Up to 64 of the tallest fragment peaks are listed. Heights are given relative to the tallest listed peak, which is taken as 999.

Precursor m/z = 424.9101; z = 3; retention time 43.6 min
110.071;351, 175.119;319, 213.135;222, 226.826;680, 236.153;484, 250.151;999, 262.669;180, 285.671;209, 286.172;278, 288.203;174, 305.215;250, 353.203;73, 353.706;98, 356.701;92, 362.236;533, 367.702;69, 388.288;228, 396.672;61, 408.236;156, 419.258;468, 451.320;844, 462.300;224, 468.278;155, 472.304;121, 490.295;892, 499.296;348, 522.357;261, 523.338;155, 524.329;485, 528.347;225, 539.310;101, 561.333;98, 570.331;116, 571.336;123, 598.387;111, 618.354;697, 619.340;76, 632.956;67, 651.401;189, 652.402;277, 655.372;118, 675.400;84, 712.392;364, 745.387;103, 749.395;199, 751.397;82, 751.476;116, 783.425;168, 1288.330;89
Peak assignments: y1+ 175.12; y2+ 288.20; y3++ 213.14; y4+ 524.33; y4++ 262.67; y5+ 655.37; y6+ 712.39; y6++ 356.70; y7+ 783.43; b1+ 362.24; b2+ 419.26; b3+ 490.30; b4+ 561.33; b5+ 618.35; b6+ 749.40; y3-NH3+ 408.24; a3+ 462.30; immonium H 110.07; tag ion 305.22
Leading candidate: [TMTpro]-GGAAGMVHIR - secure, 99%
PTMs: a TMTpro tag on the N-terminus
Monoisotopic mass: 1271.7093 Da
Share of listed intensity explained: 47%
Bonds covered: 9 of 9
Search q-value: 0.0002
Source protein: Uncharacterized protein (Bd1404, Q6MN57)
Location: 94-103
Protein's organism: Bdellovibrio bacteriovorus

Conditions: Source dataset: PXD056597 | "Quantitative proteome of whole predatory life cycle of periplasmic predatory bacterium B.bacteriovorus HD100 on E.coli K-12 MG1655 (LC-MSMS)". Source species: Bdellovibrio bacteriovorus HD100. Experimental condition: strain: HD100 and K-12 MG1655; material: cell pellet; genotype: wild type; medium: Ca/HEPES buffer. Protease for the digest: trypsin. For these measurements the instrument was Orbitrap Fusion Lumos.